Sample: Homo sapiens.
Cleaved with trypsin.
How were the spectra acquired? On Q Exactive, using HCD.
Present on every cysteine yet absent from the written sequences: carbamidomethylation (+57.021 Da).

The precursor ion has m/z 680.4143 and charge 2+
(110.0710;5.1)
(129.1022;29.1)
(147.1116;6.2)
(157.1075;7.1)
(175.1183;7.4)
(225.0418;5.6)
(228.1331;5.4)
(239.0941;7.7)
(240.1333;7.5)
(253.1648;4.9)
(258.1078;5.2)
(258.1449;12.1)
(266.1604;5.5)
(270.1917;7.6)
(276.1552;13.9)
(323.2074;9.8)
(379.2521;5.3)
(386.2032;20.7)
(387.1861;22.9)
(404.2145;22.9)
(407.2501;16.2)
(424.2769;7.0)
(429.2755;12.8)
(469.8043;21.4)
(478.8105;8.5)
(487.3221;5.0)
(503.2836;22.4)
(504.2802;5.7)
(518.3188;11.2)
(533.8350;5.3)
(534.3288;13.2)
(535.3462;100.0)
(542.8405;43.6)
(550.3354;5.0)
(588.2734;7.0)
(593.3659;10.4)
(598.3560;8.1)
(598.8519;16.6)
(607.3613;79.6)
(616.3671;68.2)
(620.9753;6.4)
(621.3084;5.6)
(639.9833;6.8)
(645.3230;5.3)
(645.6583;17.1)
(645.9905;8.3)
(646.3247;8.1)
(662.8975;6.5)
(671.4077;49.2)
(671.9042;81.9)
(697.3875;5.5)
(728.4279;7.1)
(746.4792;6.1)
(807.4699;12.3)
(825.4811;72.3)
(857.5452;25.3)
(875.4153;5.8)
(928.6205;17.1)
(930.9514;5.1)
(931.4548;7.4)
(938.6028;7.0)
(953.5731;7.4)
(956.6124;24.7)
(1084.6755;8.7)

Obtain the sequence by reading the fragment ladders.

For precursor m/z 680.4143 and charge 2+: neutral mass 1358.814 Da.

y series, reading in from the C-terminus, initial value water plus a proton (19.018):
y1 147.1116: +128.0938 = K
y2 276.1552: +129.0436 = E
y3 404.2145: +128.0593 = Q
y4 503.2836: +99.0691 = V
y6 728.4279: +225.1443 = tentatively K + P, order unknown
y7 825.4811: +97.0532 = P
y8 953.5731: +128.0920 = K
Gap from the last y ion to MH+: 406.25 = a stretch of undetermined residues

Here is the b series, read from the N-terminus and starting from a proton (1.007):
b2 270.1917: +269.1844 = tentatively L/I + R, order unknown
b3 407.2501: +137.0584 = H
b4 535.3462: +128.0961 = K
b(n) 857.5452: +322.1990 = a stretch of undetermined residues
b(n) 956.6124: +99.0672 = V
b(n) 1084.6755: +128.0631 = Q
MH+ - H2O - last b ion: 257.14 = tentatively A + W, or E + K, or R + T, order unknown

What the steps support is <269.1844>HKP<225.1443>VQEK; they leave the rest open.

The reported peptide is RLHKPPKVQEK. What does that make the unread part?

- RL: calculated 269.185, observed 269.1844
- PK: calculated 225.148, observed 225.1443
The whole peptide comes to 1358.815 Da, against 1358.814 measured.

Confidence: 0.99
Explained peaks:
* 110.0710 = H immonium
* 129.1022 = y1-H2O
* 147.1116 = y1
* 228.1331 = int. VQ
* 253.1648 = b2-NH3
* 258.1078 = int. QE
* 258.1449 = y2-H2O
* 266.1604 = int. HK
* 270.1917 = b2
* 276.1552 = y2
* 323.2074 = int. KPP
* 379.2521 = a3
* 386.2032 = y3-H2O
* 387.1861 = y3-NH3
* 404.2145 = y3
* 407.2501 = b3
* 429.2755 = b7^2
* 469.8043 = b8-H2O^2
* 478.8105 = b8^2
* 503.2836 = y4
* 518.3188 = b4-NH3
* 533.8350 = b9-H2O^2
* 534.3288 = b9-NH3^2
* 535.3462 = b4
* 542.8405 = b9^2
* 550.3354 = int. PPKVQ
* 598.3560 = b10-H2O^2
* 598.8519 = b10-NH3^2
* 607.3613 = b10^2
* 671.4077 = prec-H2O^2
* 671.9042 = prec-NH3^2
* 728.4279 = y6
* 807.4699 = y7-H2O
* 825.4811 = y7
* 857.5452 = b7
* 928.6205 = a8
* 938.6028 = b8-H2O
* 953.5731 = y8
* 956.6124 = b8
* 1084.6755 = b9